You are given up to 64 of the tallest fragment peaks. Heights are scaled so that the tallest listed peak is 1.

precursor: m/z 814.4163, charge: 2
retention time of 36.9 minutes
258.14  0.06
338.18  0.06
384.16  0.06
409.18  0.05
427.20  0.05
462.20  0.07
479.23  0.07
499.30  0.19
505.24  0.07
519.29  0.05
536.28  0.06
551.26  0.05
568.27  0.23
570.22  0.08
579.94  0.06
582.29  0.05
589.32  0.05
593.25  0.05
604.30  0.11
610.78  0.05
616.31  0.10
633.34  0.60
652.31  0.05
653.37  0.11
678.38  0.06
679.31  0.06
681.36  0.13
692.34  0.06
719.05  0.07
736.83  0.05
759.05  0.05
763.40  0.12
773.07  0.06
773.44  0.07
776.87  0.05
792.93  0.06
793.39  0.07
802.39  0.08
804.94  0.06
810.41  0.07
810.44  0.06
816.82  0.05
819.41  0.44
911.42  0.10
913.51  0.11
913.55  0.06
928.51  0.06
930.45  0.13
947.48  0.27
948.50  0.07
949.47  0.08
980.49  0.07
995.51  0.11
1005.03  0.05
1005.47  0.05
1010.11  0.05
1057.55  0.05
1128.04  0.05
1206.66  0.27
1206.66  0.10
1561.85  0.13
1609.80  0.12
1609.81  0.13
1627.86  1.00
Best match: GPNDALLQWPFNQK (0.90)
Mods: none | Formula: C75H110N20O21 | Monoisotopic mass: 1626.8154 Da | Error: +1.6 ppm | Intensity explained: 31% | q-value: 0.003 | From protein: TNF receptor-associated factor 2 (Traf2, P39429) | Residues: 416-429 | Neutral mass: 1626.818 Da
Ions assigned:
mz,ion
258.14,y2-NH3
536.28,y4
568.27,b6
616.31,y5-NH3
633.34,y5
653.37,a7
681.36,b7
802.39,y6-NH3
819.41,y6
930.45,y7-NH3
947.48,y7

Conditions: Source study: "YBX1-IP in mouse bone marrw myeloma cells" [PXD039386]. Derived from Mus musculus. Sample conditions: material: bone marrow myeloma cells; treatment: immunoprecipitation with anti-YBX1 antibody; extract: YBX1 immunoprecipitate, in-gel trypsin digest. Digestion was done with trypsin. Fragment spectra were generated by CID and measured on Q Exactive HF.